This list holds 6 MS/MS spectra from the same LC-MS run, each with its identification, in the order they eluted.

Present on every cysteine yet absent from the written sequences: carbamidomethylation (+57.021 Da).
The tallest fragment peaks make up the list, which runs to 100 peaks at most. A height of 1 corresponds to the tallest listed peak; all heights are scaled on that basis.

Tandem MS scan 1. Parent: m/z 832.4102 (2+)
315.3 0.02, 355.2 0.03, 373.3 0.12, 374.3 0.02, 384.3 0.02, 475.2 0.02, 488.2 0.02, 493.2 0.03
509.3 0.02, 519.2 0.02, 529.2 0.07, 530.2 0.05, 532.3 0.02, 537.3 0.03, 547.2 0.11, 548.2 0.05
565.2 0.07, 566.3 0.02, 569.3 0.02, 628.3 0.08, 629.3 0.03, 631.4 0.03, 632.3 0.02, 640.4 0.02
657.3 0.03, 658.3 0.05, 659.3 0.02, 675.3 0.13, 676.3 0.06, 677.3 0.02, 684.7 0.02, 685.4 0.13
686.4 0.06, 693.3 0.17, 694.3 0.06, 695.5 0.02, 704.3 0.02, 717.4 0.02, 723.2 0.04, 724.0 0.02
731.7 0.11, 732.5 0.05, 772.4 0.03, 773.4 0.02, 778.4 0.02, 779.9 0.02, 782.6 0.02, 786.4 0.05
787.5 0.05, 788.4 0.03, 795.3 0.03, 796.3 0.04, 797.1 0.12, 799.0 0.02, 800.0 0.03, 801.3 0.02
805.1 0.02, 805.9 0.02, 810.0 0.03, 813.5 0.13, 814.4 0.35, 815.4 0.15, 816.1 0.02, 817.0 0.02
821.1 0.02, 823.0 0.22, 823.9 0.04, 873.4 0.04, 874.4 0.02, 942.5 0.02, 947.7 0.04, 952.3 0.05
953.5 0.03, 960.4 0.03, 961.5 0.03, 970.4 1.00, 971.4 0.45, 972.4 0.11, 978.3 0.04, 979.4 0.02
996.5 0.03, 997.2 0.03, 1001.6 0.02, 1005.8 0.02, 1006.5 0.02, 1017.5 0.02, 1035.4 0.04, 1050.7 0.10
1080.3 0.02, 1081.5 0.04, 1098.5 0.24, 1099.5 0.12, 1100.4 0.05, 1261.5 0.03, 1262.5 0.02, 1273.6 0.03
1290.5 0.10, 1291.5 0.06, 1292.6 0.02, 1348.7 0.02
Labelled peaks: 970.4 [y10], 971.4 [y10 13C], 1098.5 [y11], 823.0 [p-H2O++], 693.3 [b6], 675.3 [b6-H2O], 685.4 [y7], 373.3 [y3], 1099.5 [y11 13C], 547.2 [b5-H2O], 731.7 [y14++], 1290.5 [b13], 628.3 [y6], 565.2 [b5], 694.3 [b6 13C], 1291.5 [b13 13C], 686.4 [y7 13C], 786.4 [y8], 1035.4 [b10], 1081.5 [y11-NH3], 978.3 [b9], 873.4 [y9], 1261.5 [y12], 355.2 [y3-H2O], 960.4 [b9-H2O], 629.3 [y6 13C], 1273.6 [b13-NH3], 537.3 [a5], 772.4 [b7-H2O], 384.3 [b4-H2O], 1017.5 [b10-H2O], 1348.7 [y13], 979.4 [b9 13C], 1262.5 [y12 13C], 566.3 [b5 13C], 874.4 [y9 13C]
Match: SINSYQPSTGPGTPTR picked at isotope +1
Certainty: secure
Monoisotopic mass: 1661.8009 Da

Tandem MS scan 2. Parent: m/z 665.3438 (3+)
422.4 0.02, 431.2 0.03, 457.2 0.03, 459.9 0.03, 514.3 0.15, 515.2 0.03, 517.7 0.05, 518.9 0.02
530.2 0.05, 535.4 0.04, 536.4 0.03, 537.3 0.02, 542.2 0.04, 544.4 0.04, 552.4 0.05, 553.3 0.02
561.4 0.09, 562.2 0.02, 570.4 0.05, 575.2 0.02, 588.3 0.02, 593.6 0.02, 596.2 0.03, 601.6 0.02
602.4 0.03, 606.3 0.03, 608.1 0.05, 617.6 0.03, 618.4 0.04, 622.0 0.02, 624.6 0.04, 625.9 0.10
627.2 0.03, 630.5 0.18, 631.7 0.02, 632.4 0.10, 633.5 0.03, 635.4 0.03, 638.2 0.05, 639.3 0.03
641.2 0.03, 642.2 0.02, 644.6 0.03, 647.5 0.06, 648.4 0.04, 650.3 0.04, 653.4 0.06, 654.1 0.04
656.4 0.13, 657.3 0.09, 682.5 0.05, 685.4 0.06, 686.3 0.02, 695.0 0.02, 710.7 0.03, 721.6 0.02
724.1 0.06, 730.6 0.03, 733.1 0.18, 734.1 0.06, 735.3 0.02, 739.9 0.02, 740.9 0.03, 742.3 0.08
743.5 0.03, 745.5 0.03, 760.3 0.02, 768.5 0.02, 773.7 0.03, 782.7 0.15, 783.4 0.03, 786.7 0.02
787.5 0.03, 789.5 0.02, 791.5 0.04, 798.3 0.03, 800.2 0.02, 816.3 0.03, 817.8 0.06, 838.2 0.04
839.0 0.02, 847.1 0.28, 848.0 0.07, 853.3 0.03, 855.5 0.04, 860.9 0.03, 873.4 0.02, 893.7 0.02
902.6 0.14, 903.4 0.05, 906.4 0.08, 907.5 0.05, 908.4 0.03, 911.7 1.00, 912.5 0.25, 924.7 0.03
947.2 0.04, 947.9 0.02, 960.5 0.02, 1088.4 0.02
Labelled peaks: 911.7 [y16++], 847.1 [y15++], 733.1 [y13++], 630.5 [b12++], 782.7 [y14++], 902.6 [y16-H2O++], 561.4 [y10++], 906.4 [y8], 742.3 [b7-H2O], 530.2 [b5], 907.5 [y8 13C], 606.3 [y5], 743.5 [b7-H2O 13C], 431.2 [b4], 873.4 [b8], 960.5 [b9]
Match: TAEEVETLSKN(deam)GQALFQK
Certainty: probable
Monoisotopic mass: 1993.0004 Da; Precursor mass error: +4.6 ppm

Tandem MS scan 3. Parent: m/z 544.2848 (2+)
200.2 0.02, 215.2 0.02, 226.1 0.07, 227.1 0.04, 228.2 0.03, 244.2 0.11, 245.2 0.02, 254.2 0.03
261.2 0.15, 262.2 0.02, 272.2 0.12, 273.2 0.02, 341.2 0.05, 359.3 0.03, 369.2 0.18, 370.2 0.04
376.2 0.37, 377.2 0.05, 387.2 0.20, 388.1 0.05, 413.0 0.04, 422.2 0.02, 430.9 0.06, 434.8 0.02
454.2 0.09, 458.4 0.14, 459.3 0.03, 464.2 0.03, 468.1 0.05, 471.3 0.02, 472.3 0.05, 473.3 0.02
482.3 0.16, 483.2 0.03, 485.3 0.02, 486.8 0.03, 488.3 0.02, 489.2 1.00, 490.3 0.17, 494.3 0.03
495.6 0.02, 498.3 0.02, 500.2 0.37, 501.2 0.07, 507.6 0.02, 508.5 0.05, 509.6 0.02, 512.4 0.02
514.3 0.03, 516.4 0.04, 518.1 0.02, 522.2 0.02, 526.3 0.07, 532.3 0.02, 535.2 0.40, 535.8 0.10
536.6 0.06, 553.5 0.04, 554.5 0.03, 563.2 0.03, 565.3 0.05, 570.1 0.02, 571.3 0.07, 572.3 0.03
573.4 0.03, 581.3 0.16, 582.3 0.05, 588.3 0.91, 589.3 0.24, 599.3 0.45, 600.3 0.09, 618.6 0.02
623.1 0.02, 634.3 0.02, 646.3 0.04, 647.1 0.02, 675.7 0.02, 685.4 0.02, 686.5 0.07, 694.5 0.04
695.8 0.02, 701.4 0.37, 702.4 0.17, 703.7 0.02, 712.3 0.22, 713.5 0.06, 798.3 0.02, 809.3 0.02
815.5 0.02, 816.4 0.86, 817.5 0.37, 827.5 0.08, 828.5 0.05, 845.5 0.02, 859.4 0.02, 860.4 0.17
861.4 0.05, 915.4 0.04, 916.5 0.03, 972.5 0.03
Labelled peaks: 489.2 [y5], 588.3 [y6], 816.4 [y8], 599.3 [b6], 535.2 [p-H2O++], 376.2 [y4], 701.4 [y7], 817.5 [y8 13C], 500.2 [b5], 589.3 [y6 13C], 712.3 [b7], 387.2 [b4], 369.2 [b4-H2O], 702.4 [y7 13C], 490.3 [y5 13C], 482.3 [b5-H2O], 581.3 [b6-H2O], 261.2 [y3], 458.4 [y9++], 272.2 [b3], 244.2 [a3 or y3-NH3], 600.3 [b6 13C], 827.5 [b8], 501.2 [b5 13C], 713.5 [b7 13C], 377.2 [y4 13C], 828.5 [b8 13C], 388.1 [b4 13C], 915.4 [y9], 254.2 [b3-H2O], 972.5 [y10], 916.5 [y9 13C], 471.3 [y5-H2O]
Match: N(deam)GVDLVIDGGK
Certainty: secure
Monoisotopic mass: 1086.5557 Da; Precursor mass error: -0.6 ppm

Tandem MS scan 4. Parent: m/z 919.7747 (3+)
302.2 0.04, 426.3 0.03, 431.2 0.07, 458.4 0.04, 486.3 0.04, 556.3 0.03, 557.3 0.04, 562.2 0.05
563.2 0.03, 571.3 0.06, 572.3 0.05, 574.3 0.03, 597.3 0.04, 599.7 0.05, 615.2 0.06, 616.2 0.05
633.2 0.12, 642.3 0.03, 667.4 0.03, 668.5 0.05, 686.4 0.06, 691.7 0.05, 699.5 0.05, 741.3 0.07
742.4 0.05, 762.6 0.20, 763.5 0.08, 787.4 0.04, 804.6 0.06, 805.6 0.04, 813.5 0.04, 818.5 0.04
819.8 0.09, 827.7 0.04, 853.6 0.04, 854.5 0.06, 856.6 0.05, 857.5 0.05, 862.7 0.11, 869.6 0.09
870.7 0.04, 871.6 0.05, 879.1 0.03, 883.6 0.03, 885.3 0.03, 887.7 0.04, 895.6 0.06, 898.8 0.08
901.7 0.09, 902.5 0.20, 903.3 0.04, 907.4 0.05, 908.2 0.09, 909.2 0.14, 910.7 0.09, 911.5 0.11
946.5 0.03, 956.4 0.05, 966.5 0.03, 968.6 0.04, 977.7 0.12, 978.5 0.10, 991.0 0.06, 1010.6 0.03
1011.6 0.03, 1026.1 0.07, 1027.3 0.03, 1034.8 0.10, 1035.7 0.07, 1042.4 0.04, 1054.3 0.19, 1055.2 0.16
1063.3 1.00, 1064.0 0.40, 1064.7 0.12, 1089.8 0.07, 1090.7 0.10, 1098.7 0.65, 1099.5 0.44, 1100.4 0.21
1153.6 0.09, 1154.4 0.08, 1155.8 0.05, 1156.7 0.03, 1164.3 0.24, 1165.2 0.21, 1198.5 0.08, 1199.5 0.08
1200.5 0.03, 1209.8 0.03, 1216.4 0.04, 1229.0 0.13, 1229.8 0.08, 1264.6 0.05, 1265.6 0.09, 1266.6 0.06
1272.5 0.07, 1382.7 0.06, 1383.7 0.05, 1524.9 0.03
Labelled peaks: 1063.3 [y20++], 1098.7 [y21++], 1164.3 [y22++], 762.6 [y14++], 1054.3 [y20-H2O++], 1229.0 [y23++], 977.7 [y18++], 633.2 [b6], 862.7 [y24+++], 1034.8 [y19++], 819.8 [y23+++], 869.6 [y16++], 1198.5 [y11], 431.2 [b4], 615.2 [b6-H2O], 562.2 [b5], 699.5 [y6], 1010.6 [y9]
Match: N(deam)GEEMAGNTDTLPIDTSTPIPETKPK
Certainty: probable
Monoisotopic mass: 2756.3062 Da; Precursor mass error: -1.4 ppm

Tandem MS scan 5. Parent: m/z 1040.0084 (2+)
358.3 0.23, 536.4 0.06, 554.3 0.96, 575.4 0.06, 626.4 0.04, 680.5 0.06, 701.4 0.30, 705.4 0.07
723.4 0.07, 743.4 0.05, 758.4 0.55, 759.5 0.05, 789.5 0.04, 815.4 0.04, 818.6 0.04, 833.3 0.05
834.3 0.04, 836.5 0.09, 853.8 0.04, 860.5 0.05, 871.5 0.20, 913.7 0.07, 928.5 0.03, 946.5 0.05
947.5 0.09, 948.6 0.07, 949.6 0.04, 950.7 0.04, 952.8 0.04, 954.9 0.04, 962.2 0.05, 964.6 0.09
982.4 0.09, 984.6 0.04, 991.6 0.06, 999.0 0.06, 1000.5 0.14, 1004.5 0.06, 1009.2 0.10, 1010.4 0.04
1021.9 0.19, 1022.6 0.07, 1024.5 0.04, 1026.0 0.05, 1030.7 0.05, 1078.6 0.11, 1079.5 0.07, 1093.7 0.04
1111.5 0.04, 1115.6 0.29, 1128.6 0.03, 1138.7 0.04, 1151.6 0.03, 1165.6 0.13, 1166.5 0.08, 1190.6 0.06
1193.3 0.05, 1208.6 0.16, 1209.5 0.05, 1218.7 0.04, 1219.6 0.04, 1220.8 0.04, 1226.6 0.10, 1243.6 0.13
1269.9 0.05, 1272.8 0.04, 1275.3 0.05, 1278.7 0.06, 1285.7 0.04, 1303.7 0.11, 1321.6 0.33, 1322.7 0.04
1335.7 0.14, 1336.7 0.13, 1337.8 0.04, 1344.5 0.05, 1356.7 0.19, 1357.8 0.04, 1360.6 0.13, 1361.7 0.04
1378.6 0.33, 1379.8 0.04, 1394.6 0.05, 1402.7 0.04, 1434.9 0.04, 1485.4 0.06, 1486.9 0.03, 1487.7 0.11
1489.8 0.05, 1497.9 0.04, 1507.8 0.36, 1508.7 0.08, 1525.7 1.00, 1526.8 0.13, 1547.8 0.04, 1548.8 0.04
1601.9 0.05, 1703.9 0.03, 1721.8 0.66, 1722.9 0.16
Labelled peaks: 1525.7 [b13], 554.3 [y5], 1721.8 [b15], 758.4 [y7], 1507.8 [b13-H2O], 1378.6 [b12], 1321.6 [b11], 701.4 [y6], 1115.6 [y10], 358.3 [y3], 871.5 [y8], 1356.7 [y12], 1208.6 [b10], 1722.9 [b15 13C], 1000.5 [y9], 1243.6 [y11], 1526.8 [b13 13C], 1360.6 [b12-H2O], 1487.7 [y13], 1303.7 [b11-H2O], 1226.6 [y11-NH3], 982.4 [y17++ or y9-H2O], 964.6 [b8], 947.5 [b8-NH3], 836.5 [b7], 723.4 [b6], 1079.5 [b9], 705.4 [b6-H2O], 1190.6 [b10-H2O], 946.5 [b8-H2O], 1209.5 [b10 13C], 759.5 [y7 13C], 1379.8 [b12 13C], 1357.8 [y12 13C], 1322.7 [b11 13C], 818.6 [b7-H2O], 1703.9 [b15-H2O]
Match: DLLSYMLQDELGFPVTTH
Certainty: secure
Monoisotopic mass: 2078.0030 Da; Precursor mass error: -0.4 ppm

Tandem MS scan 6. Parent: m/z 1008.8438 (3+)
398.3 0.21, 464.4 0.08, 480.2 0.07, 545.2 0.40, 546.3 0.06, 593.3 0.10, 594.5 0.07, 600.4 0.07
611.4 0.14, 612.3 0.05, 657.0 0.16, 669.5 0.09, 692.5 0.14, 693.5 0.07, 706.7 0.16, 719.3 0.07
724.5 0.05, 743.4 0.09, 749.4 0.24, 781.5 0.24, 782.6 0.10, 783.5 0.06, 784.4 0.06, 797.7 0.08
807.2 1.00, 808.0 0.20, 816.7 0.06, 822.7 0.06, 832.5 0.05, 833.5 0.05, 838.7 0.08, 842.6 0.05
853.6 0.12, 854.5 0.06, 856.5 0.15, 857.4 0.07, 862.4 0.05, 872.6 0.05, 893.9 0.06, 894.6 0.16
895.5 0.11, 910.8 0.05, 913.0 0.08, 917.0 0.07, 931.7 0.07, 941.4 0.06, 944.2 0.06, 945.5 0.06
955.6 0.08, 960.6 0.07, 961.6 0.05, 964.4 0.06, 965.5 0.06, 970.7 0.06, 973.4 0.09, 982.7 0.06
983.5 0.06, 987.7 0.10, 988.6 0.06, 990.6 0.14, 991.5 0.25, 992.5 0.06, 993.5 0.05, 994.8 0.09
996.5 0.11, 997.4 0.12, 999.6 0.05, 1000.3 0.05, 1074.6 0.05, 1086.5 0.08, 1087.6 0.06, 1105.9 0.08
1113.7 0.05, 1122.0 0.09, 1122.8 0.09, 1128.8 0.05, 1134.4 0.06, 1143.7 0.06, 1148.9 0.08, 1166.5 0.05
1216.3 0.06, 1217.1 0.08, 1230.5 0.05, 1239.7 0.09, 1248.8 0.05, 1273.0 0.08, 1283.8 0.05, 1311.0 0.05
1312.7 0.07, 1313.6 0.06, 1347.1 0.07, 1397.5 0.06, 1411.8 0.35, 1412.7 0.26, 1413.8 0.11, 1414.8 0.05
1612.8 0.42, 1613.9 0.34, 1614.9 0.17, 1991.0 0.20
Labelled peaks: 807.2 [y14++], 1612.8 [y14], 1411.8 [b13], 1613.9 [y14 13C], 1412.7 [b13 13C], 781.5 [y7], 749.4 [y13-H2O++], 398.3 [b4-H2O], 894.6 [y8], 706.7 [b13++], 657.0 [b12++], 856.5 [y15++], 990.6 [y9-NH3], 895.5 [y8 13C], 593.3 [y5], 782.6 [y7 13C], 1122.0 [b20++], 743.4 [b7], 1086.5 [b10], 1312.7 [b12], 480.2 [y4], 600.4 [b11++], 1216.3 [b22++], 1087.6 [b10 13C], 1313.6 [b12 13C], 724.5 [y6]
Match: TEGKPTEPMDILVPSFCNIIGMLFTGR picked at isotope +1
Certainty: probable
Monoisotopic mass: 3022.4966 Da

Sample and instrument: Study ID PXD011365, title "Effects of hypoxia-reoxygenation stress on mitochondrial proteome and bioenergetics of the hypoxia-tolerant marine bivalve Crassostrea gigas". This sample is of Magallana gigas origin. The sample: material: gill mitochondria; extract: phosphoprotein-enriched mitochondrial proteins. Digestion enzyme: trypsin. The method of fragmentation was CID. Fragments were measured at unit resolution, so match them within 0.5 m/z.